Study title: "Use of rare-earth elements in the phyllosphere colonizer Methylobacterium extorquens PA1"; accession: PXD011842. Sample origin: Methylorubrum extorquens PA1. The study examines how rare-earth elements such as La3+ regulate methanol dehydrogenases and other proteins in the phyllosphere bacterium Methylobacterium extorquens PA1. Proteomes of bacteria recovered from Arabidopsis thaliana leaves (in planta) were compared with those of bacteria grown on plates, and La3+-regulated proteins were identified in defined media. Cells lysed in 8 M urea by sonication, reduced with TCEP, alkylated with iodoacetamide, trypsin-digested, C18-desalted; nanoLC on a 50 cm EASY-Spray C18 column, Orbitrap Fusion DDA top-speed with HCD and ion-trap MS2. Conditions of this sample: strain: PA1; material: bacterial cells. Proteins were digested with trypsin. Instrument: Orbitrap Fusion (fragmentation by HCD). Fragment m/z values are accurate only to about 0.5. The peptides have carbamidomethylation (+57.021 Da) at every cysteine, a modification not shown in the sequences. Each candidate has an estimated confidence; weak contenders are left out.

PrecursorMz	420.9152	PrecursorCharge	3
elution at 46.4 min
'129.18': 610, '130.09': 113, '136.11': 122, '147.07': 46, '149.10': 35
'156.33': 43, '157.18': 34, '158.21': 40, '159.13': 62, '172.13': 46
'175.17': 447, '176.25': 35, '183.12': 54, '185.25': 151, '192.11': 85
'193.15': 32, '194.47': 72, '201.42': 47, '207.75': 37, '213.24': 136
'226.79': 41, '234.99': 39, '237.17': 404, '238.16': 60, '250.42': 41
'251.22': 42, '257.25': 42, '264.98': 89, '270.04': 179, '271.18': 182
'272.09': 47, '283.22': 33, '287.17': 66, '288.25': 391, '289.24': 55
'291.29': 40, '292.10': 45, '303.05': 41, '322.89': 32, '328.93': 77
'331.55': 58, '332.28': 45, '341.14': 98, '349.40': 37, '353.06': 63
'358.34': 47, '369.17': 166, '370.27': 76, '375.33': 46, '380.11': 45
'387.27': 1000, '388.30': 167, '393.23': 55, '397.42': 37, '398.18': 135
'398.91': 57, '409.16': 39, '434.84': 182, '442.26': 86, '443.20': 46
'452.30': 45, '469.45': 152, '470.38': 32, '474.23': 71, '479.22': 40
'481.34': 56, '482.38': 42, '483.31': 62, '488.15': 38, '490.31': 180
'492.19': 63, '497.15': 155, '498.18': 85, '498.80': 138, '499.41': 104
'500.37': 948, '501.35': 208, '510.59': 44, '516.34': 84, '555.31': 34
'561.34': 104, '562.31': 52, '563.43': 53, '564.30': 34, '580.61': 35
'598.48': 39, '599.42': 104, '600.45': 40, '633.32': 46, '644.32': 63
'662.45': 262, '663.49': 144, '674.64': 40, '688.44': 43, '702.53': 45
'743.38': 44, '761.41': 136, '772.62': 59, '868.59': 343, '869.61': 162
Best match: TYKPGDVLVIR
Certainty: very strong
PTMs: none
Elemental formula: C58H97N15O16
Calculated monoisotopic mass: 1259.7238 Da
Error: -0.0 ppm
Matched intensity: 51%
Cleavages seen: 8 of 10
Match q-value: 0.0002
From protein: Dihydroxy-acid dehydratase (ilvD, A0A1P8QVI2)
Location: 431-441
Protein's organism: Methylorubrum extorquens
Explained peaks: [(175.17, "y1"), (288.25, "y2"), (387.27, "y3"), (500.37, "y4"), (599.42, "y5"), (868.59, "y8"), (434.84, "y8²⁺"), (498.80, "y9²⁺"), (393.23, "b3"), (490.31, "b4"), (662.45, "b6"), (761.41, "b7"), (271.18, "y2-NH3"), (237.17, "a2"), (136.11, "immonium Y"), (388.30, "y3 M+1"), (501.35, "y4 M+1"), (600.45, "y5 M+1"), (663.49, "b6 M+1"), (869.61, "y8 M+1")]